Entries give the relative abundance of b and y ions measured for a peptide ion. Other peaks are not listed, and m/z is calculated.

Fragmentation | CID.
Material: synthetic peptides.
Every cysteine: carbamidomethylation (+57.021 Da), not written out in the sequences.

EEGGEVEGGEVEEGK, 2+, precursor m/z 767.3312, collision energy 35
MZ=259.092|INT=2 <b2+>
MZ=316.114|INT=2 <b3+>
MZ=333.177|INT=9 <y3+>
MZ=373.135|INT=2 <b4+>
MZ=462.219|INT=19 <y4+>
MZ=502.178|INT=6 <b5+>
MZ=561.288|INT=17 <y5+>
MZ=601.246|INT=11 <b6+>
MZ=638.289|INT=10 <y13++>
MZ=690.330|INT=7 <y6+>
MZ=702.810|INT=2 <y14++>
MZ=730.289|INT=15 <b7+>
MZ=747.352|INT=17 <y7+>
MZ=787.310|INT=2 <b8+>
MZ=804.373|INT=100 <y8+>
MZ=844.332|INT=1 <b9+>
MZ=933.416|INT=89 <y9+>
MZ=973.375|INT=6 <b10+>
MZ=1032.484|INT=48 <y10+>
MZ=1072.443|INT=8 <b11+>
MZ=1161.527|INT=4 <y11+>
MZ=1201.485|INT=5 <b12+>
MZ=1218.548|INT=3 <y12+>
MZ=1275.570|INT=15 <y13+>
MZ=1330.528|INT=5 <b13+>
MZ=1387.550|INT=1 <b14+>

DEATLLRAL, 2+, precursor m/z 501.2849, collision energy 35
MZ=203.139|INT=19 <y2+>
MZ=245.077|INT=45 <b2+>
MZ=316.114|INT=28 <b3+>
MZ=359.240|INT=51 <y3+>
MZ=379.250|INT=7 <y7++>
MZ=400.219|INT=14 <b7++>
MZ=417.162|INT=35 <b4+>
MZ=435.738|INT=26 <b8++>
MZ=443.771|INT=2 <y8++>
MZ=472.324|INT=100 <y4+>
MZ=530.246|INT=31 <b5+>
MZ=585.408|INT=54 <y5+>
MZ=643.330|INT=29 <b6+>
MZ=686.456|INT=51 <y6+>
MZ=757.493|INT=49 <y7+>
MZ=799.431|INT=42 <b7+>
MZ=870.468|INT=26 <b8+>

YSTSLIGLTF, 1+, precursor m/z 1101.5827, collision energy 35
MZ=380.218|INT=1 <y3+>
MZ=437.239|INT=4 <y4+>
MZ=439.182|INT=1 <b4+>
MZ=550.324|INT=20 <y5+>
MZ=552.266|INT=10 <b5+>
MZ=663.408|INT=7 <y6+>
MZ=665.350|INT=35 <b6+>
MZ=722.372|INT=27 <b7+>
MZ=750.440|INT=1 <y7+>
MZ=835.456|INT=82 <b8+>
MZ=851.487|INT=6 <y8+>
MZ=936.504|INT=100 <b9+>